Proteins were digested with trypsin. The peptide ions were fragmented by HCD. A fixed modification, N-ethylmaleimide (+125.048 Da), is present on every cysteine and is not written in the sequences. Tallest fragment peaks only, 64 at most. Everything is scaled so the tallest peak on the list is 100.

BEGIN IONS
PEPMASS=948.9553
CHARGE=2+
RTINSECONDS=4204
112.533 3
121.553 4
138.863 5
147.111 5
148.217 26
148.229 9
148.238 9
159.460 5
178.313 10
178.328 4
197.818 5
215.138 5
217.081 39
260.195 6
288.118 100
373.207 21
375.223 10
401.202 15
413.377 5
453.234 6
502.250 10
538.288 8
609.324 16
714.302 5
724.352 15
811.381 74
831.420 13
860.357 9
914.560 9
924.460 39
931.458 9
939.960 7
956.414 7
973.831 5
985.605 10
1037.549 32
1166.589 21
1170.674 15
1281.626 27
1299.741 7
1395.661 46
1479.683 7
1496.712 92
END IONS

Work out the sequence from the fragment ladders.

The uncharged mass of the precursor at m/z 948.9553 (2+) is 1895.896 Da.

y fragments, read from the C-terminus, starting with one water and one proton (19.018):
y1 147.111: +128.093 = K
y2 260.195: +113.084 = L/I
y3 375.223: +115.028 = D
y4 538.288: +163.065 = Y
y5 609.324: +71.036 = A
y6 724.352: +115.028 = D
y7 811.381: +87.029 = S
y8 924.460: +113.079 = L/I
y9 1037.549: +113.089 = L/I
y10 1166.589: +129.040 = E
y11 1281.626: +115.037 = D
y12 1395.661: +114.035 = N
y13 1496.712: +101.051 = T
From the final y ion to the full peptide (MH+): 400.19 = unidentified residues

b series, reading in from the N-terminus, initial value a proton (1.007):
b2 217.081: +216.074 = a gap that fits D + T, or E + S (order open)
b3 288.118: +71.037 = A
b4 401.202: +113.084 = L/I
b5 502.250: +101.048 = T
b ion 860.357: +358.107 = unidentified residues

Combined: (216.074 Da)ALTNDELLSDAYDLK. These steps give only the mass of each gap. Mass does not tell L from I, so L stands for either.

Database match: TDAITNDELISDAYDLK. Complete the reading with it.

216.074 Da is TD, whose residues add up to 216.075.
The whole peptide comes to 1895.900 Da, against 1895.896 measured.

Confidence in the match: 0.99
Identified fragments: 147.111 -> y1, 215.138 -> internal-IT, 217.081 -> b2, 260.195 -> y2, 288.118 -> b3, 373.207 -> a4, 375.223 -> y3, 401.202 -> b4, 502.250 -> b5, 538.288 -> y4, 609.324 -> y5, 714.302 -> b7-NH3, 724.352 -> y6, 811.381 -> y7, 860.357 -> b8, 924.460 -> y8, 939.960 -> p-H2O++, 956.414 -> b9-NH3, 1037.549 -> y9, 1166.589 -> y10, 1281.626 -> y11, 1395.661 -> y12, 1479.683 -> y13-NH3, 1496.712 -> y13